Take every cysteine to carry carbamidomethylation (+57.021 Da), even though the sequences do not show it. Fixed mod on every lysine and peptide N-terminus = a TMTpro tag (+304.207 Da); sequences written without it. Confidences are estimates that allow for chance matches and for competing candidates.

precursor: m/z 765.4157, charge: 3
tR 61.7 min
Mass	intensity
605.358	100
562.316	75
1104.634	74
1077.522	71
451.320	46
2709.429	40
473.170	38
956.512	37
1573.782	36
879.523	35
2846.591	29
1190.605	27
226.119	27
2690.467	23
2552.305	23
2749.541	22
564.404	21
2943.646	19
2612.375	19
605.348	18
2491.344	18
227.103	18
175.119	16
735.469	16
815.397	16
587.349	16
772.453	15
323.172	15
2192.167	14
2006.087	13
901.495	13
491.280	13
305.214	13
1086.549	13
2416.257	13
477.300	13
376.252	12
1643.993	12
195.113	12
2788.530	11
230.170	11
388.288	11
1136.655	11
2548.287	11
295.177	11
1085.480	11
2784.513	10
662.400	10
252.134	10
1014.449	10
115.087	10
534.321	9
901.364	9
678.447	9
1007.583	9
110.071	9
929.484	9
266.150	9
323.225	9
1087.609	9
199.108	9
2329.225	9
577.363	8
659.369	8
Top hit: ATQPEMDLPQGSGNLK
Posterior probability: 0.99
Modified residues: only the fixed ones; Formula: C86[13C]14H166N22[15N]4O32S; Theoretical neutral mass: 2293.2233 Da; Precursor mass error: +0.8 ppm; Explained intensity: 40%; Bonds covered: 11 of 15; Source protein: Sharpin (Sharpin, Q9EQL9); Position in protein: 153-168; Precursor neutral mass: 2293.225 Da
Fragment annotation:
305.214: cleaved tag
376.252: b1
451.320: y1
473.170: int PEMD
477.300: b2
564.404: y2
577.363: a3
587.349: b3-H2O
605.358: b3
678.447: y3
735.469: y4
879.523: y6
1007.583: y7
1077.522: b7
1087.609: y8-NH3
1104.634: y8
1190.605: b8

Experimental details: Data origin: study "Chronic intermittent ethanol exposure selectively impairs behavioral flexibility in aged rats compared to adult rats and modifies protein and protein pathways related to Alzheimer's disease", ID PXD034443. Biological source: Rattus norvegicus. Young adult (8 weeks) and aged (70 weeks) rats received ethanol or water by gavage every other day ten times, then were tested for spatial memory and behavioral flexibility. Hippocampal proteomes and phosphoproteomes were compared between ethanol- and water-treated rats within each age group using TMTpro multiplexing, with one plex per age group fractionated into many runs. Sample conditions: material: hippocampus; time: young adult (8 weeks old at start); tmt mix: ethanol gavage and water gavage rats; fraction: 22. Digest: trypsin. MS/MS acquired on Q Exactive HF.